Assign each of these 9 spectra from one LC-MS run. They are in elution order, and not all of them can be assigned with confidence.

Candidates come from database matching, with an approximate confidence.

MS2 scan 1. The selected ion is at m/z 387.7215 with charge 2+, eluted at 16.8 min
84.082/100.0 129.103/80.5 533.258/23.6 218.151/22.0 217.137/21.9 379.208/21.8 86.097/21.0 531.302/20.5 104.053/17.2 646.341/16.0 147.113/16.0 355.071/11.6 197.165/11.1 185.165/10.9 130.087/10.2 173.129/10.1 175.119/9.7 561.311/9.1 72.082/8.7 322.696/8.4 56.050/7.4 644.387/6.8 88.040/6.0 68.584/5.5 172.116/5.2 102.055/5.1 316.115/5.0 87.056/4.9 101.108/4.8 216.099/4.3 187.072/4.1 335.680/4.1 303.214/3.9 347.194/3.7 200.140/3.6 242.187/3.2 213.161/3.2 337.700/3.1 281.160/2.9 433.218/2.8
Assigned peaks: 84.082 imm. K-NH3 | 86.097 imm. L/I | 101.108 a1 | 102.055 imm. E | 129.103 y1-H2O | 130.087 y1-NH3 | 147.113 y1 | 200.140 y2-H2O | 218.151 y2 | 242.187 b2 | 316.115 int. GEE | 347.194 y3 | 379.208 parent-NH3++ | 533.258 y5 | 646.341 y6
Possible peptides:
  KIGEEAK - 85%
Modified residues: none
Molecular formula: C33H59N9O12
Mass error: +0.2 ppm
Intensity explained: 62%
Residues whose order the peaks leave open: G3-E4

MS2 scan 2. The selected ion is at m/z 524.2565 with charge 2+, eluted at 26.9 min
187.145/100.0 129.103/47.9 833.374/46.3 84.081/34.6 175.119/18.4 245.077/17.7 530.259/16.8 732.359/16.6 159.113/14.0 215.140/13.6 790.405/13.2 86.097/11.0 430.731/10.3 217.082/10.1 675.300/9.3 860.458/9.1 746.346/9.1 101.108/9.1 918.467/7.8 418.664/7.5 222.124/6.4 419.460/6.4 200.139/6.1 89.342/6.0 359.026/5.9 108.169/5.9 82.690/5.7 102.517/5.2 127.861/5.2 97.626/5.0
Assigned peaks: 86.097 imm. L/I | 175.119 y1 | 187.145 a2 | 215.140 b2 | 675.300 y5 | 746.346 y6 | 833.374 y7
Possible peptides:
  TISAQENER - 85%
Modified residues: none
Molecular formula: C41H70N14O18
Mass error: -0.8 ppm
Intensity explained: 43%
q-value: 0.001
Residues whose order the peaks leave open: T1-I2, Q5-E8

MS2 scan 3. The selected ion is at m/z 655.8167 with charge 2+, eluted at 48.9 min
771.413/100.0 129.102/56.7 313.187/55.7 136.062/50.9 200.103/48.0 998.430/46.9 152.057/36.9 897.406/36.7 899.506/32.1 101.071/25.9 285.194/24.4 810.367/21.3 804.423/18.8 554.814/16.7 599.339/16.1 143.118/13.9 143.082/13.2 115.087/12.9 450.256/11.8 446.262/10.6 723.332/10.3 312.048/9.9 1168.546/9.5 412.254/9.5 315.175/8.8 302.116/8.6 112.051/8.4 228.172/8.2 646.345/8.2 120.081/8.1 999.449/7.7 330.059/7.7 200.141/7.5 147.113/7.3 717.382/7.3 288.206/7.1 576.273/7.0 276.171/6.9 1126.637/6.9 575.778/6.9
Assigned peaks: -
Possible peptides: no peptide assigned
Some peaks fit a peptide that may have been co-isolated: IAQVKPNNTGIR [z=2] - 288.206 y2 | 313.187 b3 | 412.254 b4 | 771.413 y7 | 899.506 y8 | 1126.637 y10

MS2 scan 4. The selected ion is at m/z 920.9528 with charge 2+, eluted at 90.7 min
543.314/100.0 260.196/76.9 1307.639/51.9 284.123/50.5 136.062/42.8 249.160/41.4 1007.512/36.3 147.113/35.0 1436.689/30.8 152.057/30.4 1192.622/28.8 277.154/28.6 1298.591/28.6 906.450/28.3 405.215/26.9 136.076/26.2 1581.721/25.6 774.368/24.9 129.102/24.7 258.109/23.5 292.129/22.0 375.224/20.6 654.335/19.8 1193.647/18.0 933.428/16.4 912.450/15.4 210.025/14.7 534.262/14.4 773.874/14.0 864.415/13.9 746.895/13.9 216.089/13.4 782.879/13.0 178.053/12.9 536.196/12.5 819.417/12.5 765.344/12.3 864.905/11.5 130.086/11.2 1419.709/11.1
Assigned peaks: -
Possible peptides: unassigned

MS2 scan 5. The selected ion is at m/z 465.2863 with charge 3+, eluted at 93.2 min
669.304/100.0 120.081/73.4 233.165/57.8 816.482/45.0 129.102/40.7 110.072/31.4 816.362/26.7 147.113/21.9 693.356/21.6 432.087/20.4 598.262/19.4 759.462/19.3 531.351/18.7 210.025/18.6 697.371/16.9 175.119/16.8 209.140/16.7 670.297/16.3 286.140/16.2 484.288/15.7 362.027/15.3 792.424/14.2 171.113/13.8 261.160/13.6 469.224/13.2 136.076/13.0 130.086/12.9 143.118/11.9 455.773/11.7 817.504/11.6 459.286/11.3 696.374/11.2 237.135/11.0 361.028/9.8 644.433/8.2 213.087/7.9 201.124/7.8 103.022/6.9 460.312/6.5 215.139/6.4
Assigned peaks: 129.102 y1-H2O | 130.086 y1-NH3 | 147.113 y1 | 215.139 a2 | 455.773 y8++ | 459.286 y4
Possible peptides:
  ELKLPPEKVNVK - 65%

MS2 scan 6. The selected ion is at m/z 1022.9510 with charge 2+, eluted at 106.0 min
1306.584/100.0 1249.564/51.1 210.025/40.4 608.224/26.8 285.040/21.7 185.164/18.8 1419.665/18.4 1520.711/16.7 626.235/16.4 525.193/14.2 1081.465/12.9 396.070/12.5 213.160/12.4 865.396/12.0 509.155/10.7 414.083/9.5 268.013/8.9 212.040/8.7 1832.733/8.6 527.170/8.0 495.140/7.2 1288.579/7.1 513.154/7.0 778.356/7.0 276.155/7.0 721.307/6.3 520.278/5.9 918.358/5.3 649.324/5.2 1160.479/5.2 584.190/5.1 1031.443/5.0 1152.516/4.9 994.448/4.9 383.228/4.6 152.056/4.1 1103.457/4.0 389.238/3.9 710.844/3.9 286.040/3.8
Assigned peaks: 276.155 y2
Possible peptides:
  KEDEENVEVTNEHTDEK - 45%

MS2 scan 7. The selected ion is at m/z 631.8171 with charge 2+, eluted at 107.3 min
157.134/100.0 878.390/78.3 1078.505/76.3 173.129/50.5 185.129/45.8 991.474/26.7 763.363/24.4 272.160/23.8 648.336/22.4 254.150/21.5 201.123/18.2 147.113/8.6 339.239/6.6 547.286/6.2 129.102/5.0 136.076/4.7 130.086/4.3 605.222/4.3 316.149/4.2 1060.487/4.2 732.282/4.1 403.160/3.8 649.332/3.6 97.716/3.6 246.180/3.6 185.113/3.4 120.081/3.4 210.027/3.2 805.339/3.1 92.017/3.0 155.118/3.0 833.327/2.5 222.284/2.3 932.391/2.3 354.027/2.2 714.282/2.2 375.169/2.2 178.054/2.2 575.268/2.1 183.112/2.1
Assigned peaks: -
Possible peptides: none found

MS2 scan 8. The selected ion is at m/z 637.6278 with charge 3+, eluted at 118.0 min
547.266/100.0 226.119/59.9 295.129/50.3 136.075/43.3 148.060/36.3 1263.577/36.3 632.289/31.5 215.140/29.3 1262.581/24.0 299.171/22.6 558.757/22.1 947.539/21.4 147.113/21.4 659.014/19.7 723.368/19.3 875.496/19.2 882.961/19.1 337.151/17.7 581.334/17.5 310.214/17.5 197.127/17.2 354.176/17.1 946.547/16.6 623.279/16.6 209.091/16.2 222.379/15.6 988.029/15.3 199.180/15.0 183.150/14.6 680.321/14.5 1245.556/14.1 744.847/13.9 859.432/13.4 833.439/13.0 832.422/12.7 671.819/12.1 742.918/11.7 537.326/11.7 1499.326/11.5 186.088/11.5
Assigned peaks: -
Possible peptides: not identified

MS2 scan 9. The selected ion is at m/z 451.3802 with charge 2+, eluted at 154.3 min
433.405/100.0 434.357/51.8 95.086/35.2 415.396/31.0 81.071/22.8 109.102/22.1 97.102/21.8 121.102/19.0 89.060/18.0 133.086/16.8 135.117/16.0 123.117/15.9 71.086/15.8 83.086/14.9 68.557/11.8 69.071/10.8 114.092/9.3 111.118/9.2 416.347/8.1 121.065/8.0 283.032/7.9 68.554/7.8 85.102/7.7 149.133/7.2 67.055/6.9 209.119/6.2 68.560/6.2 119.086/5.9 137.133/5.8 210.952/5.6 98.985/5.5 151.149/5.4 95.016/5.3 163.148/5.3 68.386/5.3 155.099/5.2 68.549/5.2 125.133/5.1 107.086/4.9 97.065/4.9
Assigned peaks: -
Possible peptides: not identified

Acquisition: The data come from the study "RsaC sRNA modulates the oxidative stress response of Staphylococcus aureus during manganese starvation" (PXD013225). Organism(s): Staphylococcus aureus. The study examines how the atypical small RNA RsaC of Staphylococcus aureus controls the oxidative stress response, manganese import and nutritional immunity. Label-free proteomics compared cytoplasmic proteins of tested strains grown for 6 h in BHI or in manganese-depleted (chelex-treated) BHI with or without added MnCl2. Experimental condition: material: cytoplasmic proteins; method: label-free nanoLC-MS/MS. Proteolysis was carried out with trypsin.